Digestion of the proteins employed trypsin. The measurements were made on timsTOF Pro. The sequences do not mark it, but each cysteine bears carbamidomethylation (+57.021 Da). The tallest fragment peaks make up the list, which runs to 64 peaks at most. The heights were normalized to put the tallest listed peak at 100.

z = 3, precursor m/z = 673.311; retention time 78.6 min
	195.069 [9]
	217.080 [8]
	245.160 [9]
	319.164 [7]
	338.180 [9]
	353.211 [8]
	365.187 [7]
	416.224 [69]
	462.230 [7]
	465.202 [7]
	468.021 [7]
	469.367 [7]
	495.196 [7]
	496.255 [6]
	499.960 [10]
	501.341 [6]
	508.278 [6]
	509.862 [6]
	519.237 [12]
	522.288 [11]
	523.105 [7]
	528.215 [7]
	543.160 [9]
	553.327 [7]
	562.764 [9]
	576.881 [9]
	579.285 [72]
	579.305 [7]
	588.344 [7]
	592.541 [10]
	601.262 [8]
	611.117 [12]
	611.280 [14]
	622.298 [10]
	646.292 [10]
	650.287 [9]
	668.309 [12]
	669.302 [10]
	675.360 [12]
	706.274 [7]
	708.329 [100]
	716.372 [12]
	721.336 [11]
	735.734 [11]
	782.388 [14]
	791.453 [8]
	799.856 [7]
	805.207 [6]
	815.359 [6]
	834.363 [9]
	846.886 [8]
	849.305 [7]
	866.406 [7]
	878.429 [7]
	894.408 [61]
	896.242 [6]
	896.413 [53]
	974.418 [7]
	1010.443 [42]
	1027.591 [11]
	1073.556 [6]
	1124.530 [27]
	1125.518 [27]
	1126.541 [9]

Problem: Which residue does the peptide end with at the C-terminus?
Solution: R = arginine.

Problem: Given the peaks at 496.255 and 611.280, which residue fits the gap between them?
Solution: For a gap of 115.025, the match is aspartate (D), with residue mass 115.027.

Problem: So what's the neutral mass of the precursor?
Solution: 2016.911 Da = 3 × (m/z − 1.00728).

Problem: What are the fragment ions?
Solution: 416.224 = y4, 496.255 = b4, 562.764 = b10++, 579.285 = y5, 611.280 = b5, 650.287 = b6-H2O, 668.309 = b6, 708.329 = y6, 894.408 = y7, 896.413 = b8, 1124.530 = b10

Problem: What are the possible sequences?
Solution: KYGFDGLDLDWEYPGSR, confident

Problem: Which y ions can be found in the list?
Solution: y4, y5, y6 and y7.

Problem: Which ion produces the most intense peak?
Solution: The ion y6 accounts for m/z 708.329: the last 6 residues (EYPGSR), charge 1+.

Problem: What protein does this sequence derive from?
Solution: chitinase (LOC113094771, A0A6P6P5G7, Carassius auratus), residues 130 to 146 (not unique: other genes encoding it, 1).

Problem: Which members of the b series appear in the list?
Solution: b4, b5, b6, b8 and b10.